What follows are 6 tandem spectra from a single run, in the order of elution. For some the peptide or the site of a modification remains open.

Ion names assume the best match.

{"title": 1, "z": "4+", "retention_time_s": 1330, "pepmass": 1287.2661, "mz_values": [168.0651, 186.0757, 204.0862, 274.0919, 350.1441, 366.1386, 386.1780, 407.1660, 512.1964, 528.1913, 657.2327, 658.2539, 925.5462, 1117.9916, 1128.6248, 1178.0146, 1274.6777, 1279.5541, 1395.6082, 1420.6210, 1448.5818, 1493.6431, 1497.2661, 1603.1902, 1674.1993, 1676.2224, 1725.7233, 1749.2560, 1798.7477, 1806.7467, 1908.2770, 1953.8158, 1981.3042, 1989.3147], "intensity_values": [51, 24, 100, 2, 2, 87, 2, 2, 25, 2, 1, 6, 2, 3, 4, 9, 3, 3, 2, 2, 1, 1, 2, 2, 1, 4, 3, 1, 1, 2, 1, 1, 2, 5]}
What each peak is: no ion series assigned
Assignment: no confident match
Measured neutral mass: 5145.035 Da

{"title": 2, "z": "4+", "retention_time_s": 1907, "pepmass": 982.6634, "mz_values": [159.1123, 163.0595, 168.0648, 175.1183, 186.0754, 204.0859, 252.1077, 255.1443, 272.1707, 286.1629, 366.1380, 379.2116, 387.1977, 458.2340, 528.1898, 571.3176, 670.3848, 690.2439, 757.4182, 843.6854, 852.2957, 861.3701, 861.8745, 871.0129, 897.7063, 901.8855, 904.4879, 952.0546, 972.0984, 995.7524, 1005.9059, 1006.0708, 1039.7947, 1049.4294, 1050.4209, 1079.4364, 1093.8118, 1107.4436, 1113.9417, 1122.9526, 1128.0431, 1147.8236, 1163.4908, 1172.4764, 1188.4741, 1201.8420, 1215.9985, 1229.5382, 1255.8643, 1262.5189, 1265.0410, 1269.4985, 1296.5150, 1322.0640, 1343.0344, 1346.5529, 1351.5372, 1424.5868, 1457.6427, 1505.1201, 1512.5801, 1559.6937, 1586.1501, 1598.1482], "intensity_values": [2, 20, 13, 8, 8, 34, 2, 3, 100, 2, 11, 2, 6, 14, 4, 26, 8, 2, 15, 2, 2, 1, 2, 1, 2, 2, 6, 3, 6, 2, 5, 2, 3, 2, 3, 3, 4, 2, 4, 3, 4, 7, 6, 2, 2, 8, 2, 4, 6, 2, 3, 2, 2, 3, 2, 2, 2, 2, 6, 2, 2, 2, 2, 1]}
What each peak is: 175.1183 -> y1+ +R, 272.1707 -> y2+ +P, 387.1977 -> y3+ +D, 458.2340 -> y4+ +A, 571.3176 -> y5+ +I, 286.1629 -> y5++, 670.3848 -> y6+ +V, 757.4182 -> y7+ +S, 379.2116 -> y7++, 904.4879 -> y8+ +F, 252.1077 -> b2+ +HN, 255.1443 -> y2-NH3+, 168.0648 -> HexNAc-2H2O, 186.0754 -> HexNAc-H2O, 204.0859 -> HexNAc, 366.1380 -> HexHexNAc, 528.1898 -> Hex2HexNAc, 972.0984 -> Y1+++, 1039.7947 -> Y2+++, 1093.8118 -> Y3+++, 1147.8236 -> Y4+++, 1201.8420 -> Y5+++, 1457.6427 -> Y1++
Assignment: HNN(HexNAc2Hex5)DTQHIWESDSNEFSVIADPR
Certainty: probable
Other candidates: none in contention
Calculated monoisotopic mass: 3926.6237 Da; Measured neutral mass: 3926.624 Da; Order not shown by the fragments: H1-N2, N3-E15

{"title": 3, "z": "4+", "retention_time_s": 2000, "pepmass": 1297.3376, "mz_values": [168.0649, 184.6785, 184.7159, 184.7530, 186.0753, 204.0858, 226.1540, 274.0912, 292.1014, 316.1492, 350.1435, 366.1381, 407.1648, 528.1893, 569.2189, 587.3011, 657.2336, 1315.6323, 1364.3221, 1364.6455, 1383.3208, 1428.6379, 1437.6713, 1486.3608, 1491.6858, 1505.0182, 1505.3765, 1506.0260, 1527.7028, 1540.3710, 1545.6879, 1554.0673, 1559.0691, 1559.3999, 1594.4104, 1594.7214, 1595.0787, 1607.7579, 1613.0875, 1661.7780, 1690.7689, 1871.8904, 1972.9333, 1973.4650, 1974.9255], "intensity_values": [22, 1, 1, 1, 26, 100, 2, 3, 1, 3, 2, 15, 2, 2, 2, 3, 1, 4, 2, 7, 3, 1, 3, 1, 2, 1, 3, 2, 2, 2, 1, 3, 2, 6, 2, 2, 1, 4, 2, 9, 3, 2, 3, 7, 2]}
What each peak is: no ion series assigned
Assignment: no confident match
Measured neutral mass: 5185.321 Da

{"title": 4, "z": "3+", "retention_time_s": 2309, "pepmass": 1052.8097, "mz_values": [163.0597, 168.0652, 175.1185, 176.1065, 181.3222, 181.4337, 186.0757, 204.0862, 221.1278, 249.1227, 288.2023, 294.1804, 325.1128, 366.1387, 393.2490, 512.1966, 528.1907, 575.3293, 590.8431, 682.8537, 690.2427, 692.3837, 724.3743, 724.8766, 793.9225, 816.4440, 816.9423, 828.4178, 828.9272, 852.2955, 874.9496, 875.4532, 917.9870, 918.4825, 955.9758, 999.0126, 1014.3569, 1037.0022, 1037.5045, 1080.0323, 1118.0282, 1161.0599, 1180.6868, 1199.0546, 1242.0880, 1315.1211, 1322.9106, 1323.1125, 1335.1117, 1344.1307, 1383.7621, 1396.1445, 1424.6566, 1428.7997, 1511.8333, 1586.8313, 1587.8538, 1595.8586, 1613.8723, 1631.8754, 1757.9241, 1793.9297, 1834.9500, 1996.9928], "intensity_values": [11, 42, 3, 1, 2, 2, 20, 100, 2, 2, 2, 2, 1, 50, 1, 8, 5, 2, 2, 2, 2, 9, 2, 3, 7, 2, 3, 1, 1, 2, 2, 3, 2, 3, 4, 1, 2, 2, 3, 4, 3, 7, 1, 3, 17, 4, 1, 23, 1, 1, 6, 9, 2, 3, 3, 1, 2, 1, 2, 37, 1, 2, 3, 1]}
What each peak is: 175.1185 -> y1+ +R, 288.2023 -> y2+ +L, 575.3293 -> y4+ +TW, 1180.6868 -> y10+, 590.8431 -> y10++, 249.1227 -> b2+ +FT, 221.1278 -> a2+, 168.0652 -> HexNAc-2H2O, 186.0757 -> HexNAc-H2O, 204.0862 -> HexNAc, 366.1387 -> HexHexNAc, 512.1966 -> HexHexNAcFuc, 528.1907 -> Hex2HexNAc, 816.4440 -> Y1++, 917.9870 -> Y2++, 999.0126 -> Y3++, 1080.0323 -> Y4++, 1161.0599 -> Y5++, 1428.7997 -> Y0+, 1631.8754 -> Y1+, 1834.9500 -> Y2+, 1996.9928 -> Y3+, 294.1804 -> PPV internal, 393.2490 -> PPVV internal, 816.9423 -> Y1++ 13C, 918.4825 -> Y2++ 13C
Assignment: FTPPVVN(HexNAc3Hex6Fuc1)VTWLR
Certainty: probable
Other candidates: none in contention
Calculated monoisotopic mass: 3155.4055 Da; Measured neutral mass: 3155.407 Da; Order not shown by the fragments: F1-T2, P3-V8, T9-W10

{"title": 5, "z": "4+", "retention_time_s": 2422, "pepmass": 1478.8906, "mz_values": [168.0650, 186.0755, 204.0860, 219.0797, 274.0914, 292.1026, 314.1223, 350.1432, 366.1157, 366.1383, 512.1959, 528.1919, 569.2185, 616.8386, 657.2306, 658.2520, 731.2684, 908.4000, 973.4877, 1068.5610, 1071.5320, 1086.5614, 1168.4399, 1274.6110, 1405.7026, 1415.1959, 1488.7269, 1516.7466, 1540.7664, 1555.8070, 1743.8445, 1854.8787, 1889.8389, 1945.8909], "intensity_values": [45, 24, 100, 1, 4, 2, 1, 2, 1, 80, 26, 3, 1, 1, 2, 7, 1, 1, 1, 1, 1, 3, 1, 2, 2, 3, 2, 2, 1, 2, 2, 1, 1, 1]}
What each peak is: no ion series assigned
Assignment: no confident match
Measured neutral mass: 5911.533 Da

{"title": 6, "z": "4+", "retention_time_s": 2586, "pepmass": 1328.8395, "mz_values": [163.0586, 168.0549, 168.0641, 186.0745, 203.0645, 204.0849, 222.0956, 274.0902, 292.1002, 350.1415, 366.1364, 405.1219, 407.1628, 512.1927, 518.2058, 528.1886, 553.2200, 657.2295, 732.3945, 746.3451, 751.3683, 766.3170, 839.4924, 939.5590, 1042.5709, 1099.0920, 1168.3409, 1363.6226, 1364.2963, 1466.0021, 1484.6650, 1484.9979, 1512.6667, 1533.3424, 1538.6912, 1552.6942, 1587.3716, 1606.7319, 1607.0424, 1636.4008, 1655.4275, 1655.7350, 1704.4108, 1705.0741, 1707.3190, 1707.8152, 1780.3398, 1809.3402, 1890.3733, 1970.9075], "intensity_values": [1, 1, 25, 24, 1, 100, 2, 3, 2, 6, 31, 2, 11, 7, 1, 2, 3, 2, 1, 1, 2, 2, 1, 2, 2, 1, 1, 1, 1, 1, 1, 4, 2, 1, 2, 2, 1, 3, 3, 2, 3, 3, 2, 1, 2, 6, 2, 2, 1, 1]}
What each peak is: no ion series assigned
Assignment: no confident match
Measured neutral mass: 5311.329 Da

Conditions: Proteins were digested with trypsin. The spectra were recorded with HCD fragmentation.